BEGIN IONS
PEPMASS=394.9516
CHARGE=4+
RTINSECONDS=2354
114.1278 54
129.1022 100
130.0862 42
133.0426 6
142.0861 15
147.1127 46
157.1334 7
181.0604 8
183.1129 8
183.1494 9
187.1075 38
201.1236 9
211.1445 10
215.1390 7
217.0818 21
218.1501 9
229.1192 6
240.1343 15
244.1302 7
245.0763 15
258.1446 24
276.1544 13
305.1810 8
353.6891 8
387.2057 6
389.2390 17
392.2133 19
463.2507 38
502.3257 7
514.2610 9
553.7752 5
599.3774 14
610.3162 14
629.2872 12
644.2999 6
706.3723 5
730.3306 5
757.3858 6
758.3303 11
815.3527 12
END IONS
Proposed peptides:
1) LDELRDEGK[Carboxymethyl]ASSAK - moderate
Measured neutral mass: 1575.777 Da
Explained peaks: y1-H2O = 129.1022, y1-NH3 = 130.0862, y1 = 147.1127, a2 = 201.1236, y2 = 218.1501, b2 = 229.1192, y3 = 305.1810, y7^2 = 353.6891, y4 = 392.2133, y5 = 463.2507, int DELR = 514.2610, y10^2 = 553.7752, y11^2 = 610.3162, y7 = 706.3723

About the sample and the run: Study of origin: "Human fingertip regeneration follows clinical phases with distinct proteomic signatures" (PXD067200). The sample derives from Homo sapiens. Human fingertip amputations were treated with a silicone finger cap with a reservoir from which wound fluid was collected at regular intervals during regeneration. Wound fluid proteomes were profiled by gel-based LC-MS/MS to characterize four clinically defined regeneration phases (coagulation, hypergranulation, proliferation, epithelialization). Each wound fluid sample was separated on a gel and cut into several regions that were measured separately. Conditions of this sample: material: wound fluid; clinical group: fingertip amputation wound; treatment: silicone finger cap. The peptides come from proteins digested with trypsin. Instrument for these spectra: Q Exactive HF.